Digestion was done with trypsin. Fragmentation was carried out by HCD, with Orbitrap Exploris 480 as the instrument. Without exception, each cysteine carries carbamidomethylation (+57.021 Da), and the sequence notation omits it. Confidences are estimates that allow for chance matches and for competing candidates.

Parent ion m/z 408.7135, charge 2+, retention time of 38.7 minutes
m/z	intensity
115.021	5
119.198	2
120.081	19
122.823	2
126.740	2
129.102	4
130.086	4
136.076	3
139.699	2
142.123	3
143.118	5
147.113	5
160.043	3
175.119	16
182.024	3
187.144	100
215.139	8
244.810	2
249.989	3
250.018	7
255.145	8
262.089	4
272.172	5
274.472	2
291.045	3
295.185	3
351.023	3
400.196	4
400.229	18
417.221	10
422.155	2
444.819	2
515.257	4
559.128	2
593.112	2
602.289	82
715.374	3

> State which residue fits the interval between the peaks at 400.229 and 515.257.
The spacing of 115.028 matches aspartate (D), whose residue mass is 115.027.

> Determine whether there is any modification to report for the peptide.
No, none.

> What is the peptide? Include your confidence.
TISDQPR
Estimated confidence: 98%
Alternatives: none close

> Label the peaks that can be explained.
175.119 y1 | 187.144 a2 | 215.139 b2 | 255.145 y2-NH3 | 272.172 y2 | 400.196 p-NH3++ | 400.229 y3 | 515.257 y4 | 602.289 y5 | 715.374 y6

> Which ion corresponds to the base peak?
That's a2 at m/z 187.144, in other words the first 2 residues (TI), charge 1+, minus CO.

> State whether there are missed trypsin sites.
Zero.

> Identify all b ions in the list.
b2.